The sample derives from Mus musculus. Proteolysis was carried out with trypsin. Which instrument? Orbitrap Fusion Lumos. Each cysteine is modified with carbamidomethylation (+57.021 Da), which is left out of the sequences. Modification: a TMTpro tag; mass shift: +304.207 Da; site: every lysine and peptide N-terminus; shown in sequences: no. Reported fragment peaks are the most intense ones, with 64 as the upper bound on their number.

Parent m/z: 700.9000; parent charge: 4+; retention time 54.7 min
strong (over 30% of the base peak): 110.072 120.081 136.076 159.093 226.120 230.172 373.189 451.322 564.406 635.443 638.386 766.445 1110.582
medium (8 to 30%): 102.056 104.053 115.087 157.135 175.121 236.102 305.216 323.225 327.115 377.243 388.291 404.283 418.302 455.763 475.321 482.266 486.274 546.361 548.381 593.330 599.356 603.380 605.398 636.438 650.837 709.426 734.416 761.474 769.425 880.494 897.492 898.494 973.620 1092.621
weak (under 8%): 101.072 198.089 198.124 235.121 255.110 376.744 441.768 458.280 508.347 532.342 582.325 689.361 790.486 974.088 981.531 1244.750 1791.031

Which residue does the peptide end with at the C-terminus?
It is lysine (K).

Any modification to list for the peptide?
The answer is no.

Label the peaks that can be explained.
y1 (451.322), y2 (564.406), y3 (635.443), int PQ (226.120), b3 (638.386), imm Y (136.076), b5 (766.445), int PQF (373.189), b8 (1110.582), imm F (120.081), b4 (709.426), b1 (418.302), int PQFI (486.274), int PQFII (599.356), whole tag (305.216), b2 (475.321), b6 (880.494), imm E (102.056), imm Q (101.072), b7 (981.531), int PQ-CO (198.124)

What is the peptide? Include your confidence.
LGYAGNTEPQFIIPSCIAIK (almost certain)

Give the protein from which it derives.
Actin-related protein 3 (Actr3, Q99JY9), residues 19 to 38.

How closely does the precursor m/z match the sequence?
Theoretical m/z = 700.8945, thus error = +7.8 ppm.

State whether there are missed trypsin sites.
None.

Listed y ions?
y1, y2 and y3.